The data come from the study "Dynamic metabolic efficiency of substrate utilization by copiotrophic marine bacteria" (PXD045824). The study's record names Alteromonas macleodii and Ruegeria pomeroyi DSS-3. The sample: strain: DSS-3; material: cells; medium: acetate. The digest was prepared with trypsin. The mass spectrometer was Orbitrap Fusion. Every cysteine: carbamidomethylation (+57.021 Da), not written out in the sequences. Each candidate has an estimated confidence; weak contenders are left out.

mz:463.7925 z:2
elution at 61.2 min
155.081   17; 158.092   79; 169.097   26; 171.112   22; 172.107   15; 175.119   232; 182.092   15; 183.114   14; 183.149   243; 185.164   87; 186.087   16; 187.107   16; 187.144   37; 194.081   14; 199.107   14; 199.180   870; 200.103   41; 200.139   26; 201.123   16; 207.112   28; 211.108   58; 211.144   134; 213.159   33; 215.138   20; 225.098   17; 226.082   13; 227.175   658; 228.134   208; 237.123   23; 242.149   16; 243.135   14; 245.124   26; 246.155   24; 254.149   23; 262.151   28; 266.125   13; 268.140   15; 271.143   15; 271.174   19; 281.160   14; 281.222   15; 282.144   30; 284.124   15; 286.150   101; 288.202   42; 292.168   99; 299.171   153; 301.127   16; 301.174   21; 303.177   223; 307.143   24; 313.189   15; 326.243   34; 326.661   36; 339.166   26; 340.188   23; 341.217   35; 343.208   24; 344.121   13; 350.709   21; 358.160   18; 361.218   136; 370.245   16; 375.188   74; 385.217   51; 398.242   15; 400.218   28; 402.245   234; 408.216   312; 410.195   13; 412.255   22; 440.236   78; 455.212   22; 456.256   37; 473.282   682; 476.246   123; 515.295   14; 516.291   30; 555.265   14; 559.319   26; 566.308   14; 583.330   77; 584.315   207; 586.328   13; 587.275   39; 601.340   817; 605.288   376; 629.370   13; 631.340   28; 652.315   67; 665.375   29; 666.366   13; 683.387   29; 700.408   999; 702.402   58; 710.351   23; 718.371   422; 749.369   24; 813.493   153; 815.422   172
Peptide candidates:
* LLVQAVGAR (prob. 0.99)
Modified residues: none | Elemental formula: C41H75N13O11 | Calculated mass: 925.5709 Da | Share of listed intensity explained: 63% | Protein match: CobW (SPO2862, Q5LPI6) | Protein's organism: Ruegeria pomeroyi | Order not fixed by the main ion series: none
Matched peaks: 158.092: y1-NH3, 171.112: AV internal, 172.107: QA-CO internal, 175.119: y1, 185.164: LV-CO internal, 199.180: a2, 200.103: QA internal, 200.139: VQ-CO internal, 213.159: LV internal, 227.175: b2, 228.134: VQ internal, 246.155: y2, 286.150: y3-NH3, 299.171: VQA internal, 301.174: y6++, 303.177: y3, 326.243: b3, 341.217: LVQ internal, 350.709: y7++, 385.217: y4-NH3, 398.242: VQAV internal, 402.245: y4, 412.255: LVQA internal, 456.256: y5-NH3, 473.282: y5, 584.315: y6-NH3, 601.340: y6, 683.387: y7-NH3, 700.408: y7, 813.493: y8
Probably mixed in: LPLEDVSR [z=2] - 211.144: b2, 262.151: y2, 361.218: y3, 476.246: y4, 605.288: y5, 718.371: y6, 815.422: y7